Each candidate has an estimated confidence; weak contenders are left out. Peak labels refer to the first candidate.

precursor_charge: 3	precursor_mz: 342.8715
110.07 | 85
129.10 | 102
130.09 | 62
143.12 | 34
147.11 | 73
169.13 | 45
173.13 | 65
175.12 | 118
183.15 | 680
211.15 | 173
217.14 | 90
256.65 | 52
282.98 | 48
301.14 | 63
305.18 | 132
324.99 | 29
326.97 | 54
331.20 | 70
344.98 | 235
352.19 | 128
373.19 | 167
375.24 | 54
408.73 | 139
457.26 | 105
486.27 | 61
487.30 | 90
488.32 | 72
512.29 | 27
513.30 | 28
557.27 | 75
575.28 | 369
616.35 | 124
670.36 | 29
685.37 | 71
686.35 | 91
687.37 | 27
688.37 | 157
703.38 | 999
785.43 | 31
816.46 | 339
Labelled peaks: 147.11 is y1 +K; 331.20 is y3 +PS; 487.30 is y4 +R; 616.35 is y5 +E; 703.38 is y6 +S; 352.19 is y6^2; 816.46 is y7 +L; 408.73 is y7^2; 457.26 is y8^2 +P; 305.18 is y8^3; 211.15 is b2 +LP; 129.10 is y1-H2O; 130.09 is y1-NH3; 685.37 is y6-H2O; 686.35 is y6-NH3; 183.15 is a2; 373.19 is int. SER; 486.27 is int. LSER
ID: LPLSERPSK
Certainty: very strong
Protein match: Interferon regulatory factor 2 (IRF2, P14316)
Protein positions: 112-120
Organism: Homo sapiens
Measured neutral mass: 1025.593 Da
Order not shown by the fragments: P7-S8

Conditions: The sample material stems from Homo sapiens. How were the ions fragmented? By HCD.